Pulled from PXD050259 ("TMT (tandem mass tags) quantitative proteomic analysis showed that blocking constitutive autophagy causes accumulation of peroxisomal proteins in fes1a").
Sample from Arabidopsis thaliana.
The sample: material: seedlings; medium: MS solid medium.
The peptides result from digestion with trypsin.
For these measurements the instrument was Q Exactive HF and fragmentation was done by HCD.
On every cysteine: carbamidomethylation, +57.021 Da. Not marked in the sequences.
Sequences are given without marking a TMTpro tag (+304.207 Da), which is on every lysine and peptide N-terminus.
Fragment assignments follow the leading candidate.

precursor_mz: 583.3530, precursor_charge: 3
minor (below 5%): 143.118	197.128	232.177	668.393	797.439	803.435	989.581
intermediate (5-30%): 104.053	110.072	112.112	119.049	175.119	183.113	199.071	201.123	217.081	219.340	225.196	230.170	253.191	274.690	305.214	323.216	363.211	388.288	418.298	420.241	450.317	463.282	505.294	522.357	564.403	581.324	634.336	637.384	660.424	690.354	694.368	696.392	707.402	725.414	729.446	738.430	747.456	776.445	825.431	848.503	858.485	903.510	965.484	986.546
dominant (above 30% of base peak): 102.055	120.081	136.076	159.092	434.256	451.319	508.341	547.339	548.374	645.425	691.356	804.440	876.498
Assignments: [(102.055, "imm(E)"), (274.690, "y2++"), (305.214, "intact tag"), (323.216, "y3++"), (434.256, "b1"), (451.319, "y1"), (547.339, "b2"), (548.374, "y2"), (645.425, "y3"), (660.424, "b3"), (729.446, "b4-H2O"), (747.456, "b4"), (848.503, "a5"), (858.485, "b5-H2O"), (876.498, "b5"), (989.581, "b6")]
Assignment: ELLSELNPPK - 0.99
Mods: only the fixed ones | Theoretical neutral mass: 1747.0377 Da | Error: -0.3 ppm | Intensity explained: 38% | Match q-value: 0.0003 | Precursor neutral mass: 1747.037 Da